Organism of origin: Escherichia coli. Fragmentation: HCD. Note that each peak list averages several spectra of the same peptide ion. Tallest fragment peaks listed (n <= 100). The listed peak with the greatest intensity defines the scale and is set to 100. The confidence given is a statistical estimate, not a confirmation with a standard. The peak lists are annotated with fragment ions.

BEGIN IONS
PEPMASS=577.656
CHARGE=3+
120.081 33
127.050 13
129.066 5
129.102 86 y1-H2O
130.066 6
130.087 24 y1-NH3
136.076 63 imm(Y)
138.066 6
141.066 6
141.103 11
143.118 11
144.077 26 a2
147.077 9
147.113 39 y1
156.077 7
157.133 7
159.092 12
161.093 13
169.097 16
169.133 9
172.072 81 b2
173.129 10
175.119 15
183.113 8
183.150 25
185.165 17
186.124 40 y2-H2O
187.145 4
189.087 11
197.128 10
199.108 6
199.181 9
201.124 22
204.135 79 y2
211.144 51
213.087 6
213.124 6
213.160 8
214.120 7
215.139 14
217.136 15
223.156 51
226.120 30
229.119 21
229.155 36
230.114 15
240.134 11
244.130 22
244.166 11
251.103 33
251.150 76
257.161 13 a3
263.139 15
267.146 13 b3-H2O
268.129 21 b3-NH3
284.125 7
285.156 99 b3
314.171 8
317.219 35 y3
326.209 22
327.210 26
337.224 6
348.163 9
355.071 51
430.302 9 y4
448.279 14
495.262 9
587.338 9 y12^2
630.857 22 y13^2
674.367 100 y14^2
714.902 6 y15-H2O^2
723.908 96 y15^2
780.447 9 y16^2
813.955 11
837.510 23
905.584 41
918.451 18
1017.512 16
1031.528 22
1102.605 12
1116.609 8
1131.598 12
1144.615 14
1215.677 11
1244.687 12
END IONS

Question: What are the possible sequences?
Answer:
1. NGLVSSVRGPGGGYLLGK: almost certain, 99%

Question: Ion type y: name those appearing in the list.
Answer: y1, y2, y3, y4, y12, y13, y14, y15 and y16.

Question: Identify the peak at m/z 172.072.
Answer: Assignment for m/z 172.072: b2, i.e. the first 2 residues (NG), charge 1+.